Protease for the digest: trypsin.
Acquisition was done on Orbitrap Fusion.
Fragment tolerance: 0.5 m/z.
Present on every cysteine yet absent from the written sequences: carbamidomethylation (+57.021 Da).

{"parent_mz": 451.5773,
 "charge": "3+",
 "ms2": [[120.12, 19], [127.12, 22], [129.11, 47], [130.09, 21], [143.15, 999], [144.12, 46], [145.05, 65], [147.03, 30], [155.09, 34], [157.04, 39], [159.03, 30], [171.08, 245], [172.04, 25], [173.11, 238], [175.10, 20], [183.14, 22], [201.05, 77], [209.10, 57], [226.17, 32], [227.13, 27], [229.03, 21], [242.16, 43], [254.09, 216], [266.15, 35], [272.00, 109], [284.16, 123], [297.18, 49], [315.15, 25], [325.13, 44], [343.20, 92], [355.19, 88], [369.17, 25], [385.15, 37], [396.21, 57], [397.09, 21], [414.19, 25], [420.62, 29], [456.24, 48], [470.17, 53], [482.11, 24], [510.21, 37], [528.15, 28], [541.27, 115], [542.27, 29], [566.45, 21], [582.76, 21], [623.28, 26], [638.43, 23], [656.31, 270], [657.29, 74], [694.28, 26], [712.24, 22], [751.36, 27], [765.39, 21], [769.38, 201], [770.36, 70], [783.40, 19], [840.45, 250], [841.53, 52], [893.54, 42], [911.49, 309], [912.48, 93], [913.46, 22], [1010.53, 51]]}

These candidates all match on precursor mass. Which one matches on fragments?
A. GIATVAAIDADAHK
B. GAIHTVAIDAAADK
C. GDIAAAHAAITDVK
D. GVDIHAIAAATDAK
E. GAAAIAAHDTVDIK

The answer is A. Tally of matched b and y ions: 16 for A, 3 for B, 2 for C, 6 for D and 4 for E.

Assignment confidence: 99%
Interpreted peaks: 143.15: a2 | 911.49: y9 | 656.31: y6 | 840.45: y8 | 171.08: b2 | 769.38: y7 | 284.16: y2 | 541.27: y5 | 912.48: y9 isotope | 343.20: b4 | 355.19: y3 | 657.29: y6 isotope | 770.36: y7 isotope | 470.17: y4 | 841.53: y8 isotope | 1010.53: y10 | 456.24: y9++ | 129.11: y1-H2O | 325.13: b4-H2O | 242.16: b3 | 385.15: y7++ | 266.15: y2-H2O | 147.03: y1 | 542.27: y5 isotope | 751.36: y7-H2O